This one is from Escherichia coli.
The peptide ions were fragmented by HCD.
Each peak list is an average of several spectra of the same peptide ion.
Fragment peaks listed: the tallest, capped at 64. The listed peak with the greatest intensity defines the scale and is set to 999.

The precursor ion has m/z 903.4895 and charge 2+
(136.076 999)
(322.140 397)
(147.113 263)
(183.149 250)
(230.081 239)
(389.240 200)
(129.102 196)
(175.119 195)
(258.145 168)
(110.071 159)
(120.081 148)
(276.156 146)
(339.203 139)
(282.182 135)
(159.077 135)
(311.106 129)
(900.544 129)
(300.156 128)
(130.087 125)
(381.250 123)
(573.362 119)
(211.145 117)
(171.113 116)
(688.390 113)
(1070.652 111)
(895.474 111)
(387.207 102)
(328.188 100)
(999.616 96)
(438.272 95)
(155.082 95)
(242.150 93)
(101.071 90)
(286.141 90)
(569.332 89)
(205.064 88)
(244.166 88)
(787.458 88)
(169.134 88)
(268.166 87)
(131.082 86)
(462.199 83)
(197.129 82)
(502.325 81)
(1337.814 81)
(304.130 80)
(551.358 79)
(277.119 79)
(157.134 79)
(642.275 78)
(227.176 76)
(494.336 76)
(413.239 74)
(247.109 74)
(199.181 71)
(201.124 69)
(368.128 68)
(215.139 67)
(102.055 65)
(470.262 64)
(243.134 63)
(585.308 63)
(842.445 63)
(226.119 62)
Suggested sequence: SAYM[+15.9949]GPIAVLVDAIIEK, 0.99
PTMs: oxidation on M4 | Elemental formula: C82H136N18O25S | Calculated mass: 1804.9645 Da | Intensity explained: 73% | Bond coverage: 13 of 16 | From protein: PTS system galactitol-specific EIIC component (gatC, P69831) | Taxon: Escherichia coli
Fragment matches:
(136.076 999) immonium Y
(322.140 397) b3
(147.113 263) y1
(183.149 250) int(PI-CO)
(230.081 239) unknown
(389.240 200) y3
(129.102 196) y1-H2O
(175.119 195) unknown
(258.145 168) y2-H2O
(110.071 159) unknown
(120.081 148) unknown
(276.156 146) y2
(339.203 139) int(GPIA)
(282.182 135) int(PIA)
(159.077 135) b2
(311.106 129) int(YM[+15.9949])
(900.544 129) y8
(300.156 128) int(DAI)
(130.087 125) y1-NH3
(381.250 123) int(PIAV)
(573.362 119) y5
(211.145 117) int(PI)
(171.113 116) int(AV)
(688.390 113) y6
(1070.652 111) y10
(895.474 111) unknown
(387.207 102) unknown
(328.188 100) int(LVD)
(999.616 96) y9
(438.272 95) unknown
(155.082 95) int(GP)
(242.150 93) unknown
(101.071 90) unknown
(286.141 90) int(VDA)
(569.332 89) unknown
(205.064 88) int(M[+15.9949]G)
(244.166 88) unknown
(787.458 88) y7
(169.134 88) unknown
(268.166 87) int(GPI)
(131.082 86) a2
(462.199 83) b5-CH4SO
(197.129 82) unknown
(502.325 81) y4
(1337.814 81) y13
(304.130 80) b3-H2O
(551.358 79) unknown
(277.119 79) unknown
(157.134 79) unknown
(642.275 78) unknown
(227.176 76) int(II)
(494.336 76) int(PIAVL)
(413.239 74) int(DAII)
(247.109 74) unknown
(199.181 71) int(II-CO)
(201.124 69) unknown
(368.128 68) int(YM[+15.9949]G)
(215.139 67) int(IE-CO)
(102.055 65) immonium E
(470.262 64) unknown
(243.134 63) int(IE)
(585.308 63) unknown
(842.445 63) b9-CH4SO
(226.119 62) unknown